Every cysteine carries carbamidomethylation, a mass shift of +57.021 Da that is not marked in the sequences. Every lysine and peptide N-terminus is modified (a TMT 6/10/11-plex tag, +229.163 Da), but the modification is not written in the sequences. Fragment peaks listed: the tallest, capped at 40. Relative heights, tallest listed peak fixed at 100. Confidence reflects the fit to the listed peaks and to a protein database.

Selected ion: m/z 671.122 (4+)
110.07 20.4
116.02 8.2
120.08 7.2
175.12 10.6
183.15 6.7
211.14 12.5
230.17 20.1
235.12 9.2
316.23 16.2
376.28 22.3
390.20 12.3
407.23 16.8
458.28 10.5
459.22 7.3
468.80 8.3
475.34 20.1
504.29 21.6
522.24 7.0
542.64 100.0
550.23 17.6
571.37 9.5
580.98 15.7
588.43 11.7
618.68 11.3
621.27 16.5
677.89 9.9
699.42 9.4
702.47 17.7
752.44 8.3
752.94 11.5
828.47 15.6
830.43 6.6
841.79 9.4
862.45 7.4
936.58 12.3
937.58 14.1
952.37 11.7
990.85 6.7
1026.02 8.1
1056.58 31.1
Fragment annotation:
F immonium	120.08
y1	175.12
whole tag	230.17
y3++	316.23
b2	458.28
y10+++	504.29
y11+++	542.64
b3	571.37
y12+++	580.98
y13+++	618.68
y9++	677.89
b4	699.42
b5	828.47
b12++	830.43
y12-NH3++	862.45
b15++	1026.02
b7	1056.58
Ranked matches:
- VELQELN[Deamidated]DRFANYIDKVR (prob. 0.90)
- VELQELNDRFAN[Deamidated]YIDKVR (prob. 0.05)
Elemental formula: C114[13C]8H195N29[15N]2O36 | Theoretical neutral mass: 2680.4590 Da | Explained intensity: 52% | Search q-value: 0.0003 | From protein: Vimentin (VIM, A0ABI7YXG4) | Protein positions: 105-122 | Taxon: Felis catus | Observed mass: 2680.459 Da

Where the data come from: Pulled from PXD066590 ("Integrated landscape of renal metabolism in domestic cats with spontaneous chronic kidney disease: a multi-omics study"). Taxonomy: Felis catus. Experimental condition: material: kidney medulla. Protease used: trypsin. The spectra were recorded on Orbitrap Fusion Lumos.